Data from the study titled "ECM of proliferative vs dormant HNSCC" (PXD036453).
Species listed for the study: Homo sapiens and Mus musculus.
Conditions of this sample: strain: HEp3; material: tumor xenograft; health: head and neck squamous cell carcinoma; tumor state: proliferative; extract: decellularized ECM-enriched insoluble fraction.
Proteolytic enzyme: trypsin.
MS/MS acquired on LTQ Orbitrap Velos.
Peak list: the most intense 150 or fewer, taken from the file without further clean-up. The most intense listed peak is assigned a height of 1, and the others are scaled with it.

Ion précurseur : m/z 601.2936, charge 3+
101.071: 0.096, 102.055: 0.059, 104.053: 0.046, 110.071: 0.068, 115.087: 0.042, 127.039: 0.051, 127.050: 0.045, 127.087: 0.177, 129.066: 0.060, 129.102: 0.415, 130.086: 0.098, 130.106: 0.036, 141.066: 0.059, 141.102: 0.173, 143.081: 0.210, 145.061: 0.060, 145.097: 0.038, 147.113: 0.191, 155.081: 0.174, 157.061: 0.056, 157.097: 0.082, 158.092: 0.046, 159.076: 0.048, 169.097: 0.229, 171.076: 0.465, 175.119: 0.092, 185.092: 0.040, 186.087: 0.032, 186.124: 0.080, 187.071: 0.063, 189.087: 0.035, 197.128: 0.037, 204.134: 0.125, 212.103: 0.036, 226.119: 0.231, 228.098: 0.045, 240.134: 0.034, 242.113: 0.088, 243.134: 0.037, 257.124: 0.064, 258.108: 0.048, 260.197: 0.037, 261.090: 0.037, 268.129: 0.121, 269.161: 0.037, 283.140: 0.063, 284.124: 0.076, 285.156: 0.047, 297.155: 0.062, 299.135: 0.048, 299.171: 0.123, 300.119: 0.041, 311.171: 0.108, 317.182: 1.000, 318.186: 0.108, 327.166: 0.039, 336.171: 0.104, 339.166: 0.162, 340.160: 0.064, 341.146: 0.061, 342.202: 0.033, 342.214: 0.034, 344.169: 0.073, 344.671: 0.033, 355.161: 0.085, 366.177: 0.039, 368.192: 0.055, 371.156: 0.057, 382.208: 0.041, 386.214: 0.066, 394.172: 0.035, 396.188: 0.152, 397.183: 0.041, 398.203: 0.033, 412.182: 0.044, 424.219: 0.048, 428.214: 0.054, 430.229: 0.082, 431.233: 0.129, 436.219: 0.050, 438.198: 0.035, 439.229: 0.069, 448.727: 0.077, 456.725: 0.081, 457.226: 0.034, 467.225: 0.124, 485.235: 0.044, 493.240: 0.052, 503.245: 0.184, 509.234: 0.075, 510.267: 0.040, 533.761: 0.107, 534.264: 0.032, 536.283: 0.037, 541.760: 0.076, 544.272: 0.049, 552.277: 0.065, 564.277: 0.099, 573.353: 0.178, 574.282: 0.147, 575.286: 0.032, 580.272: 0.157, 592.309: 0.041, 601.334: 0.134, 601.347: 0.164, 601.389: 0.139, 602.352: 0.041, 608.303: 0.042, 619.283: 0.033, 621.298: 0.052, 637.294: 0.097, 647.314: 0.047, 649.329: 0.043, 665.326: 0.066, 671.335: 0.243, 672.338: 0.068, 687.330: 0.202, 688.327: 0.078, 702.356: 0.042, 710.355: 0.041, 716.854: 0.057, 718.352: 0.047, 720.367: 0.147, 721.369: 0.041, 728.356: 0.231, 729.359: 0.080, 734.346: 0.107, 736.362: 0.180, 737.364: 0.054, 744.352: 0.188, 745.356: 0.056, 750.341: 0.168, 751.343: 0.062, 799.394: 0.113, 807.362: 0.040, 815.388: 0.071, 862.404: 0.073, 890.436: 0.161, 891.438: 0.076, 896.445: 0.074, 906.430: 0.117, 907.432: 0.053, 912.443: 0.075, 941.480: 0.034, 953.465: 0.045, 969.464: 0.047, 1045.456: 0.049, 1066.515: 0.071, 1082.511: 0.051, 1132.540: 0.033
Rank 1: VGPP(ox)GPAGAP(ox)GPAGP(ox)AGEP(ox)GK 0.25 / VGPP(ox)GPAGAP(ox)GP(ox)AGPAGEP(ox)GK 0.25 / VGP(ox)P(ox)GPAGAP(ox)GPAGPAGEP(ox)GK 0.05 / VGPP(ox)GP(ox)AGAP(ox)GPAGPAGEP(ox)GK 0.05
The fragments leave the site open.
Labelled peaks (best match): [(102.055, "immonium E"), (129.102, "a2"), (130.086, "y1-NH3"), (130.106, "a2 isotope"), (147.113, "y1"), (157.097, "b2"), (186.124, "y2-H2O"), (204.134, "y2"), (226.119, "internal GPA"), (242.113, "internal GAP(ox)"), (258.108, "internal AGE"), (268.129, "internal GPP(ox)"), (283.140, "internal GPAG"), (297.155, "internal PAGA"), (299.135, "internal GAP(ox)G"), (299.171, "y3-H2O"), (300.119, "internal GEP(ox)"), (317.182, "y3"), (318.186, "y3 isotope"), (339.166, "internal P(ox)GPA"), (344.169, "y7^2"), (344.671, "y7^2 isotope"), (371.156, "internal P(ox)AGE"), (396.188, "internal P(ox)GPAG"), (424.219, "b5"), (428.214, "y4-H2O"), (436.219, "internal PP(ox)GPA"), (456.725, "y10^2"), (457.226, "y10^2 isotope"), (467.225, "internal P(ox)GPAGA"), (485.235, "y11^2"), (493.240, "internal PP(ox)GPAG"), (503.245, "y5"), (509.234, "internal P(ox)GPAGP(ox)"), (541.760, "y12^2"), (574.282, "y6"), (575.286, "y6 isotope"), (592.309, "b7"), (649.329, "b8"), (687.330, "y7"), (688.327, "y7 isotope"), (702.356, "b9-H2O"), (720.367, "b9"), (721.369, "b9 isotope"), (744.352, "y8"), (745.356, "y8 isotope"), (815.388, "y9"), (890.436, "b11"), (891.438, "b11 isotope"), (912.443, "y10"), (969.464, "y11"), (1082.511, "y12")]